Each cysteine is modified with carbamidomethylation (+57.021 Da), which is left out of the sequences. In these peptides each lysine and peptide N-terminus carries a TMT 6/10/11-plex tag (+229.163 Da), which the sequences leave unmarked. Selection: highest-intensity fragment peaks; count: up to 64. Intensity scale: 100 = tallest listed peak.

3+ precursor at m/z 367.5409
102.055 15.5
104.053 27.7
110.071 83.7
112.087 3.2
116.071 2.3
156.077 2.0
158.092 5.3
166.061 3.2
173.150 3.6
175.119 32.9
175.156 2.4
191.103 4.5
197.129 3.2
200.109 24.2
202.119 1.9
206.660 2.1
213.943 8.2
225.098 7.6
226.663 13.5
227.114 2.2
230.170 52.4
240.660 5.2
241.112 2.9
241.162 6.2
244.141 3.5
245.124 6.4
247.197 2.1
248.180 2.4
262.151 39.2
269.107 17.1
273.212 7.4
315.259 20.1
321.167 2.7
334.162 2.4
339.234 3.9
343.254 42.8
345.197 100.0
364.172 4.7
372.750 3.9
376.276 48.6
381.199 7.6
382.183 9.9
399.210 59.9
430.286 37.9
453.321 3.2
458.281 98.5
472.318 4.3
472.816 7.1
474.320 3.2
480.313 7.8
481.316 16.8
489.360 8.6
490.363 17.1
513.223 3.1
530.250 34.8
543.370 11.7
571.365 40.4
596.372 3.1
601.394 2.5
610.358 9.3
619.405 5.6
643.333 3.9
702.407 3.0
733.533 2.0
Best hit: DLLMHSR
How sure: very strong
Modifications: only the fixed ones | Theoretical neutral mass: 1099.6011 Da | Precursor error: -0.2 ppm | Explained intensity: 70% | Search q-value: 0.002 | Protein match: Vacuolar protein sorting-associated protein 11 homolog (VPS11, Q9H270) | Precursor neutral mass: 1099.601 Da | Order not shown by the fragments: none
Peak labels: 345.197 b1, 458.281 b2, 110.071 immonium H, 399.210 y3, 230.170 intact tag, 571.365 b3, 262.151 y2, 430.286 a2, 530.250 y4, 175.119 y1, 104.053 immonium M, 200.109 y3(2+), 269.107 int(MH), 543.370 a3, 382.183 y3-NH3, 225.098 int(HS), 381.199 y3-H2O, 245.124 y2-NH3, 158.092 y1-NH3, 191.103 y3-H2O(2+), 643.333 y5, 244.141 y2-H2O, 112.087 immonium R-NH3, 513.223 y4-NH3, 702.407 b4, 241.112 int(MH-CO)

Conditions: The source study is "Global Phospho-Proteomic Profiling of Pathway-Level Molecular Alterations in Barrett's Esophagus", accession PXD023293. The sample analysed here came from Homo sapiens. Sample conditions: material: esophageal biopsy; multiplexed: Barrett's esophagus, paired adjacent normal and non-Barrett's control biopsies. Enzyme used for proteolysis: trypsin. Recorded on Q Exactive HF-X. Where isotope peaks gave a fragment's charge, it was converted to its singly charged m/z.